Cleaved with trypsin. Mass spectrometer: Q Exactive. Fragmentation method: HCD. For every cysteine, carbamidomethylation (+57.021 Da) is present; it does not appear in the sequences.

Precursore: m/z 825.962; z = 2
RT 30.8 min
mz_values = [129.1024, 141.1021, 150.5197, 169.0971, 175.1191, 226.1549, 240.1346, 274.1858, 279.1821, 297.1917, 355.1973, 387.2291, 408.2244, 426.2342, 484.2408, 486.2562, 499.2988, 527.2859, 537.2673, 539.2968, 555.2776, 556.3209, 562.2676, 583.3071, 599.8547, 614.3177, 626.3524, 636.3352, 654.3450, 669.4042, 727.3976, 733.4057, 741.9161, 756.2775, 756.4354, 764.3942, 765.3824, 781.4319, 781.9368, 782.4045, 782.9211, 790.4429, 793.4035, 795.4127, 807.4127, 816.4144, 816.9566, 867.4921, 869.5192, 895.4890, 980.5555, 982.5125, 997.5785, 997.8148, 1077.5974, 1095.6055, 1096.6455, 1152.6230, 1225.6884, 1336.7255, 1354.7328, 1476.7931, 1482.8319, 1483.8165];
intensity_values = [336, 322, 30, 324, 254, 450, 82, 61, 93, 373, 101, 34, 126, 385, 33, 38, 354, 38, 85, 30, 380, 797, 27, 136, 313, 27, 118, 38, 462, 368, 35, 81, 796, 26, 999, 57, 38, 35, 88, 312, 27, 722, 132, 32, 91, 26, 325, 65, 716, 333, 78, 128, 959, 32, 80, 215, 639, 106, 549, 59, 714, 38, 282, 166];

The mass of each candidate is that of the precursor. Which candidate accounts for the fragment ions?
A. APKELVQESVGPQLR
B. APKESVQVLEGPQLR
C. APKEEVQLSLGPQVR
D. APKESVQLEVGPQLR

C
Looking at matched b and y ions, we get 14 for A, 10 for B, 25 for C and 12 for D.

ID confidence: 99%
Fragment matches:
756.4354 y(7)
997.5785 y(9)
556.3209 y(5)
741.9161 y(13)^2
790.4429 y(14)^2
869.5192 y(8)
1354.7328 y(12)
1096.6455 y(10)
1225.6884 y(11)
654.3450 b(6)
226.1549 internal-PK
426.2342 b(4)
555.2776 b(5)
297.1917 b(3)
669.4042 y(6)
499.2988 y(4)
895.4890 b(8)
816.9566 prec-H2O^2
169.0971 b(2)
141.1021 a(2)
782.4045 b(7)
1482.8319 y(13)
175.1191 y(1)
1095.6055 b(10)
583.3071 internal-PKEEV
982.5125 b(9)
408.2244 b(4)-H2O
626.3524 a(6)
1152.6230 b(11)
355.1973 internal-PKE
279.1821 b(3)-H2O
781.9368 y(14)-NH3^2
537.2673 b(5)-H2O
733.4057 y(13)-NH3^2
1077.5974 b(10)-H2O
980.5555 y(9)-NH3
867.4921 a(8)
274.1858 y(2)
1336.7255 y(12)-H2O
764.3942 b(7)-H2O
636.3352 b(6)-H2O
486.2562 internal-KEEV
1476.7931 b(14)
527.2859 a(5)
765.3824 b(7)-NH3
781.4319 y(14)-H2O^2
484.2408 internal-PKEE
539.2968 y(5)-NH3